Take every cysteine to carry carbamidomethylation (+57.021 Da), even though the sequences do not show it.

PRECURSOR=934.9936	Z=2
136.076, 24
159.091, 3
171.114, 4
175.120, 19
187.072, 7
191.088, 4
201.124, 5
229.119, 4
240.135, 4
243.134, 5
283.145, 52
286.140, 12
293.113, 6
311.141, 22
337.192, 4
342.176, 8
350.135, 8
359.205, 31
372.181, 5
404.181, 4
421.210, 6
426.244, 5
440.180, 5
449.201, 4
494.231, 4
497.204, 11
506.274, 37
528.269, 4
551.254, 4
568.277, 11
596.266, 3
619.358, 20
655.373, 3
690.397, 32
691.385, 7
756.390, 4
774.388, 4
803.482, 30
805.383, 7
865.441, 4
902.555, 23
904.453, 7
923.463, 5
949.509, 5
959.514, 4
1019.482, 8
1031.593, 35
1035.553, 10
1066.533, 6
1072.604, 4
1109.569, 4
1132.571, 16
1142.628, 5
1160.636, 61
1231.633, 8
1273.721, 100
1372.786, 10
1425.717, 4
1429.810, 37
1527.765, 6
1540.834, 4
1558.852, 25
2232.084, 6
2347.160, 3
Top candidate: FYEGVLEEVLALFPSR, 0.99
Modifications: none; Chemical formula: C89H133N19O25; Monoisotopic mass: 1867.9720 Da
Fragment ions: [(175.120, "y_1"), (359.205, "y_3"), (506.274, "y_4"), (619.358, "y_5"), (690.397, "y_6"), (803.482, "y_7"), (902.555, "y_8"), (1031.593, "y_9"), (1160.636, "y_10"), (1273.721, "y_11"), (1372.786, "y_12"), (1429.810, "y_13"), (1558.852, "y_14"), (311.141, "b_2"), (440.180, "b_3"), (497.204, "b_4"), (342.176, "y_3-NH3"), (1142.628, "y_10-H2O"), (1540.834, "y_14-H2O"), (283.145, "a_2"), (187.072, "internal EG"), (201.124, "internal EV-CO"), (229.119, "internal EV"), (243.134, "internal LE"), (286.140, "internal EGV"), (293.113, "internal YE"), (350.135, "internal YEG"), (372.181, "internal LEE"), (136.076, "imm. Y")]

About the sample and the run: The sample comes from Streptomyces rimosus subsp. rimosus. The sample: material: cells. Digested with trypsin. The data come from Q Exactive HF. Fragments with a clear isotope pattern were recalculated as singly charged ions.